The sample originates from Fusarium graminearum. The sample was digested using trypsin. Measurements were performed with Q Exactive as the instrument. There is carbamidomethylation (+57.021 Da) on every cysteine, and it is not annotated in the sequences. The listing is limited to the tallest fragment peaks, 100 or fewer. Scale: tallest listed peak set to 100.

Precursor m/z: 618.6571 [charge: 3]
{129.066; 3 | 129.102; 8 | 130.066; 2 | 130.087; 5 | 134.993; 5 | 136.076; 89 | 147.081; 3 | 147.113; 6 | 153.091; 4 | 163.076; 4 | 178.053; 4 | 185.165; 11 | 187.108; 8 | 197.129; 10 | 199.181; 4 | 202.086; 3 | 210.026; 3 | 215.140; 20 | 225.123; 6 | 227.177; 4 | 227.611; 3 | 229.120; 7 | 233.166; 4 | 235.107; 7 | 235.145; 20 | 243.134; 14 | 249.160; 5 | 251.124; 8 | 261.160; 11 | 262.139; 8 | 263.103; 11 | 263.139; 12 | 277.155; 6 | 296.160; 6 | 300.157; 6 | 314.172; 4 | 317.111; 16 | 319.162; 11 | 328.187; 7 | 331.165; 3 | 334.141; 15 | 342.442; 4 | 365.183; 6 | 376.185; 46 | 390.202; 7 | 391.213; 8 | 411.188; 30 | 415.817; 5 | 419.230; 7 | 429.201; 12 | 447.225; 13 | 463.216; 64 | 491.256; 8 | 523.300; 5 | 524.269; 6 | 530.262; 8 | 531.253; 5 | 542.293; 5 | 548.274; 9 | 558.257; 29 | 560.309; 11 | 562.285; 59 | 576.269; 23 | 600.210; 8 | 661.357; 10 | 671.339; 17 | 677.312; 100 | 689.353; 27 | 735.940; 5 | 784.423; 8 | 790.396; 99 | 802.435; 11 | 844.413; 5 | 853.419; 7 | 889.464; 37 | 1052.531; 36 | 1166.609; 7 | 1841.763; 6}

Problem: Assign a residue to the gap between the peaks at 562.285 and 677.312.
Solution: Gap: 115.027 | Match: aspartate (D) | Residue mass: 115.027

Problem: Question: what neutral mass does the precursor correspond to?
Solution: It comes to 1852.949 Da, via (m/z − 1.00728) × 3.

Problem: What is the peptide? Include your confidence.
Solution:
- ELADFIIYVIDVSGGDK	0.99

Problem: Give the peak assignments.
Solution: 677.312 = y7, 790.396 = y8, 136.076 = imm. Y, 463.216 = y5, 562.285 = y6, 376.185 = y4, 889.464 = y9, 1052.531 = y10, 411.188 = b4-H2O, 558.257 = b5-H2O, 689.353 = b6, 576.269 = b5, 235.145 = YV-CO internal, 215.140 = a2, 671.339 = b6-H2O, 317.111 = SGGD internal, 334.141 = ADF internal, 243.134 = b2, 447.225 = LADF internal, 429.201 = b4, 263.139 = YV internal, 319.162 = y3, 802.435 = b7, 261.160 = FI internal, 263.103 = DF internal, 661.357 = a6, 548.274 = a5, 262.139 = y2, 784.423 = b7-H2O, 187.108 = VS internal, 129.102 = y1-H2O, 229.120 = ID internal, 235.107 = DF-CO internal, 328.187 = VID internal, 225.123 = b2-H2O, 147.113 = y1, 300.157 = LAD internal, 277.155 = IY internal, 296.160 = b3-H2O, 249.160 = IY-CO internal, 130.087 = y1-NH3, 199.181 = II-CO internal, 233.166 = FI-CO internal, 314.172 = b3, 227.177 = II internal

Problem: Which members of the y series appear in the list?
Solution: y1, y2, y3, y4, y5, y6, y7, y8, y9 and y10.

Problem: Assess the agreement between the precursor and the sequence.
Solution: The calculated m/z comes out at 618.6559, for an error of +2.0 ppm.

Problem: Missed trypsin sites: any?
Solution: No, none.